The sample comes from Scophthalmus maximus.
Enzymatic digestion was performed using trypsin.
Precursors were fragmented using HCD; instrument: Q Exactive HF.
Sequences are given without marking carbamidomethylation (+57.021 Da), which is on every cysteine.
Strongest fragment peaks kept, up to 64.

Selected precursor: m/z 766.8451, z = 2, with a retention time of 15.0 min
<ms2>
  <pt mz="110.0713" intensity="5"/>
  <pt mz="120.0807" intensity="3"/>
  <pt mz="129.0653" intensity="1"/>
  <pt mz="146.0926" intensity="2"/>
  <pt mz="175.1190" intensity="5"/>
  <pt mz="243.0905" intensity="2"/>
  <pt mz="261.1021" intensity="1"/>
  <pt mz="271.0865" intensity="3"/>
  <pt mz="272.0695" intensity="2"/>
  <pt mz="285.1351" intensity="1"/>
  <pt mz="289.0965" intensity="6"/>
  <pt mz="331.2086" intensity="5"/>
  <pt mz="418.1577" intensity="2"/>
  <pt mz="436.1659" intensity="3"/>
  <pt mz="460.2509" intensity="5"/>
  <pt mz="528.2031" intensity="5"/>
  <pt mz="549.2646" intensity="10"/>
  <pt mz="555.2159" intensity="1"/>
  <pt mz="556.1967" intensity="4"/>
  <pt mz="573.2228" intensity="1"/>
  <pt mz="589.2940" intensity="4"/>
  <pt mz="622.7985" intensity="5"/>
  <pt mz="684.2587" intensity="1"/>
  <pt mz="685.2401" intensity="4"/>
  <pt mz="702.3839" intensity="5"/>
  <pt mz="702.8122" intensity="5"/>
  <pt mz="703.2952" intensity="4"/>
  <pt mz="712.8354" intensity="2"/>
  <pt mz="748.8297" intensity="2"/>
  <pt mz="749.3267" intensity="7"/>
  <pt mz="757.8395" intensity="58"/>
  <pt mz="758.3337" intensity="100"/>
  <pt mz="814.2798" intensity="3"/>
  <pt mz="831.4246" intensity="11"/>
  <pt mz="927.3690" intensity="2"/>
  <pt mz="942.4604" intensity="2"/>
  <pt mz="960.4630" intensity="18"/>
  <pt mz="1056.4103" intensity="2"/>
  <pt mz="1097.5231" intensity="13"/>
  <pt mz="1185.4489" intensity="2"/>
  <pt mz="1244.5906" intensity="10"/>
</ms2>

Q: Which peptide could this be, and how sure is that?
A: QCFHEELEEGVR
ID confidence: firm

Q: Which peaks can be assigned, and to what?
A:
ion	m/z
precursor-NH3++	758.3337
precursor-H2O++	757.8395
y8	960.4630
y9	1097.5231
y7	831.4246
y10	1244.5906
y9++	549.2646
b2	289.0965
y6	702.3839
y3	331.2086
y10++	622.7985
H immonium	110.0713
y1	175.1190
y11++	702.8122
y4	460.2509
b4-NH3	556.1967
b5-NH3	685.2401
y5	589.2940
b2-H2O	271.0865
F immonium	120.0807
b6-NH3	814.2798
b3	436.1659
b8-NH3	1056.4103
b2-NH3	272.0695
b9-NH3	1185.4489
y8-H2O	942.4604
b7-NH3	927.3690
b3-H2O	418.1577
b4	573.2228
int FH	285.1351
b4-H2O	555.2159
b5-H2O	684.2587
a2	261.1021

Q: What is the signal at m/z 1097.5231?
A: It is y9 at m/z 1097.5231: the last 9 residues (HEELEEGVR), charge 1+.

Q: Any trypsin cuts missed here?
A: No missed cleavages.

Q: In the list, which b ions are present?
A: b2, b3 and b4.